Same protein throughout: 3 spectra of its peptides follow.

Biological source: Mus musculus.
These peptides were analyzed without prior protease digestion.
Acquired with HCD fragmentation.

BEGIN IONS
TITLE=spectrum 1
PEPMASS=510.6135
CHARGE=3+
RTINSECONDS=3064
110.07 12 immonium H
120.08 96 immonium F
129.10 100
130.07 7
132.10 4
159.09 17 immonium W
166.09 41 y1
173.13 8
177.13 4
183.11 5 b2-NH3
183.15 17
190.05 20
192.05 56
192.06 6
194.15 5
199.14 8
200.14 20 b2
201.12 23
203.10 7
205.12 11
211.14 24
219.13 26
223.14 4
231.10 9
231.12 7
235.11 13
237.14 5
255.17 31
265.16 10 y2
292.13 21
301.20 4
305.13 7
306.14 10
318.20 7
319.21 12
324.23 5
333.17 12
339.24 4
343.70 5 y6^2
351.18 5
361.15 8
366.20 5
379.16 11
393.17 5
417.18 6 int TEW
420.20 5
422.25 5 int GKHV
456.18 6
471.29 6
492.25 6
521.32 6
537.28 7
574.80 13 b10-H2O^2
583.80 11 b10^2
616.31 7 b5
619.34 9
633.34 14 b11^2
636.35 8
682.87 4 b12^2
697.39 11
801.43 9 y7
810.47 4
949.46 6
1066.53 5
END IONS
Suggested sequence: AKTEWLDGKHVVF, near certain

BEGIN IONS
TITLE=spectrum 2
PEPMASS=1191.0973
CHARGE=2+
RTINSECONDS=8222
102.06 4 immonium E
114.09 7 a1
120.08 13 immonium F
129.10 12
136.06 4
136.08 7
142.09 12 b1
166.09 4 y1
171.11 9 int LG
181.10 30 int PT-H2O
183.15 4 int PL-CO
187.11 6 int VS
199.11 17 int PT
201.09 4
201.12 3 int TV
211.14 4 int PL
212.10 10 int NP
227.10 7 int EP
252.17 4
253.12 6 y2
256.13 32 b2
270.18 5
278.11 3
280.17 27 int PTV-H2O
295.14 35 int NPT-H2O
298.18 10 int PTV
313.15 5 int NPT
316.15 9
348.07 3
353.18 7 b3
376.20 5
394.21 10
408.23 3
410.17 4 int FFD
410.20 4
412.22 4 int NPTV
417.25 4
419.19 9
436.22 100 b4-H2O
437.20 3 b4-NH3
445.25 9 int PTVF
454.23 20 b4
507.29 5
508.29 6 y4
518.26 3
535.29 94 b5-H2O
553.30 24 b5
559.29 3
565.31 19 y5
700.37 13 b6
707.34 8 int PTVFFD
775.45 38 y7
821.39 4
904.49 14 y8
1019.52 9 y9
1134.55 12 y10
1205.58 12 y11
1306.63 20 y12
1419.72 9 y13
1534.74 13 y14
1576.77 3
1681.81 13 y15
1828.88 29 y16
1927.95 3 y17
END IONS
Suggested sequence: [Acetyl]-VNPTVFFDITADDEPLGRVSF, near certain

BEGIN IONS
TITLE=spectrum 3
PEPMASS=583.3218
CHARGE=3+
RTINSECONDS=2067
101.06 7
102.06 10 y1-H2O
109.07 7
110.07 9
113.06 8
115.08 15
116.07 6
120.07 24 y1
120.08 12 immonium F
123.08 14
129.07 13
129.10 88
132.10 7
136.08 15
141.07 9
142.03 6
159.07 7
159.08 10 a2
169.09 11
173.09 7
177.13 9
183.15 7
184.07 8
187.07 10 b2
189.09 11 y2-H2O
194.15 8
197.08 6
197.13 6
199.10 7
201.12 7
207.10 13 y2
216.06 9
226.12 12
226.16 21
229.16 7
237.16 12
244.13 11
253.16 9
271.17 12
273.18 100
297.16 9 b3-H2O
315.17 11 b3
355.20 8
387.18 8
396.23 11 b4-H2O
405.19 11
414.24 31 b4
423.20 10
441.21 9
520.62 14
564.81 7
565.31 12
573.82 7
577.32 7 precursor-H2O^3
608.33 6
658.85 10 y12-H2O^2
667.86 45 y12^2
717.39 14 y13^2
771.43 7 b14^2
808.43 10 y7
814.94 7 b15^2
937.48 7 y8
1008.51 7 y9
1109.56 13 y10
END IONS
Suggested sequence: ADKVPKTAENFRALST, near certain

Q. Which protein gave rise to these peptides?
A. Peptidyl-prolyl cis-trans isomerase A (Ppia, P17742).

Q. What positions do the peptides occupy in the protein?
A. VNPTVFFDITADDEPLGRVSF (2-22), ADKVPKTAENFRALST (26-41), AKTEWLDGKHVVF (117-129).

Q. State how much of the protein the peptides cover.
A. Coverage by residue: 50 of 164 (30%).